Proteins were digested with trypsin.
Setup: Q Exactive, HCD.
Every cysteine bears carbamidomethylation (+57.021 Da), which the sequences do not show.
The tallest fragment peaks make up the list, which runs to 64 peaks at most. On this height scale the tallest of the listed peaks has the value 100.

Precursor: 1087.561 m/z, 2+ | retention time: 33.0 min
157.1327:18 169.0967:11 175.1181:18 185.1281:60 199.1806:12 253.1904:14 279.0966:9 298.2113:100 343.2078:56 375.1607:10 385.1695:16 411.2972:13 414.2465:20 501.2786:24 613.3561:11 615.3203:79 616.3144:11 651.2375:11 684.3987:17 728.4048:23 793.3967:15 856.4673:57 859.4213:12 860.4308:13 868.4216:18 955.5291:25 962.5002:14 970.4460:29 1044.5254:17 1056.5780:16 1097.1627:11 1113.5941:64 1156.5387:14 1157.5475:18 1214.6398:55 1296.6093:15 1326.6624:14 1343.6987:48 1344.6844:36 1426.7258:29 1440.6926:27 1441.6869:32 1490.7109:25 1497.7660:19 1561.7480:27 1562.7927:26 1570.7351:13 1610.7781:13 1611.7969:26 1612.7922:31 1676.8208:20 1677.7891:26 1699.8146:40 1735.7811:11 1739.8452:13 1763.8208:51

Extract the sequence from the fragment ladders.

Since the precursor at m/z 1087.561 has charge 2+, its neutral mass is 2173.107 Da.

In the y series, reading runs from the C-terminus and begins at water plus a proton (19.018):
y1 175.1181: +156.1003 = R
y3 343.2078: +168.0897 = a gap, perhaps A + P
y4 414.2465: +71.0387 = A
y5 501.2786: +87.0321 = S
y6 615.3203: +114.0417 = N
y7 728.4048: +113.0845 = L/I
y8 856.4673: +128.0625 = Q
y9 955.5291: +99.0618 = V
y10 1056.5780: +101.0489 = T
y11 1113.5941: +57.0161 = G
y12 1214.6398: +101.0457 = T
y13 1343.6987: +129.0589 = E
y 1763.8208: +420.1221 = an unread stretch
MH+ - last y ion: 410.29 = an unread stretch

b series, N-terminal end first, starting from the mass of a proton (1.007):
b2 185.1281: +184.1208 = a gap, perhaps A + L/I
b3 298.2113: +113.0832 = L/I
b4 411.2972: +113.0859 = L/I
b6 613.3561: +202.0589 = a gap, perhaps A + M, or D + S
b7 684.3987: +71.0426 = A

Between the cleavages of b 684.3987 and y 1343.6987, by the precursor mass: 147.02 = M(+15.99)

These singly charged ions give only part of the sequence: [184.1208 Da]LL[202.0589 Da]AM(+15.99)ETGTVQLNSA[168.0897 Da]R. Read L as L or I.

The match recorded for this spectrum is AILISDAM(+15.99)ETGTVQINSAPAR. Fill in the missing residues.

Gap 184.1208 -> AI (184.121)
Gap 202.0589 -> SD (202.059)
Gap 168.0897 -> PA (168.090)
Whole peptide: calculated 2173.105 Da, measured 2173.107.

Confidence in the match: near certain, 99%
Peak annotations: a2 = 157.1327 | int AP = 169.0967 | y1 = 175.1181 | b2 = 185.1281 | b3 = 298.2113 | y3 = 343.2078 | b4 = 411.2972 | y4 = 414.2465 | y5 = 501.2786 | b6 = 613.3561 | y6 = 615.3203 | b7 = 684.3987 | y7 = 728.4048 | y8 = 856.4673 | y9 = 955.5291 | y10 = 1056.5780 | y11 = 1113.5941 | y12 = 1214.6398 | y13-NH3 = 1326.6624 | y13 = 1343.6987 | y14-CH4SO = 1426.7258 | y14 = 1490.7109 | y15-CH4SO = 1497.7660 | y15 = 1561.7480 | y16-CH4SO = 1612.7922 | y17-CH4SO = 1699.8146 | y17 = 1763.8208